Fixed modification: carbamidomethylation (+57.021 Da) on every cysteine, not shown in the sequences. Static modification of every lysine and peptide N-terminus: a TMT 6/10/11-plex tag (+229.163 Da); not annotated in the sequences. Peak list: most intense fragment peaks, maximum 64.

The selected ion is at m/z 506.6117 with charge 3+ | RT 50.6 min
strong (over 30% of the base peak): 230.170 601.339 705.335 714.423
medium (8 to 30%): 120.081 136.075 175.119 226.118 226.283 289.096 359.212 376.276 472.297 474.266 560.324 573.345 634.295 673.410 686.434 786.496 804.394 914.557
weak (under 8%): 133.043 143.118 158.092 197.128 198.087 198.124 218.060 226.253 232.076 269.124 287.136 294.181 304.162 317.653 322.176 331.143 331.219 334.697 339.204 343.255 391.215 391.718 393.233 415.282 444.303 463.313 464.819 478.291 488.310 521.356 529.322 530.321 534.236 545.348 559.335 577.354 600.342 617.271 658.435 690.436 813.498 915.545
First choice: ELELVACGLER
Est. probability: 99%
Modified residues: only the fixed ones | Theoretical neutral mass: 1516.8122 Da | Precursor error: +0.7 ppm | Explained intensity: 61% | Backbone bonds with an ion: 9 of 10 | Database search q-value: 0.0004 | Protein match: Volume-regulated anion channel subunit LRRC8E (LRRC8E, Q6NSJ5) | Residues: 586-596 | Protein's organism: Homo sapiens | Precursor neutral mass: 1516.813 Da | Order not shown by the fragments: G8-L9
Annotation:
| m/z | ion |
|---|---|
| 133.043 | imm C(cam) |
| 158.092 | y1-NH3 |
| 175.119 | y1 |
| 218.060 | int. CG |
| 230.170 | intact tag |
| 232.076 | int. AC |
| 287.136 | y2-NH3 |
| 289.096 | int. ACG |
| 304.162 | y2 |
| 317.653 | y5++ |
| 331.143 | int. VAC |
| 331.219 | a1 |
| 359.212 | b1 |
| 444.303 | a2 |
| 472.297 | b2 |
| 474.266 | y4 |
| 573.345 | a3 |
| 601.339 | b3 |
| 617.271 | y5-NH3 |
| 634.295 | y5 |
| 705.335 | y6 |
| 714.423 | b4 |
| 813.498 | b5 |

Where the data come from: The sample comes from Homo sapiens. Sample conditions: strain: SaOS-2; material: osteosarcoma cells; tmt mix: MST4 overexpression and empty vector control, three replicates each. Peptides were generated by digestion with trypsin. MS/MS on Orbitrap Fusion, fragmentation by HCD.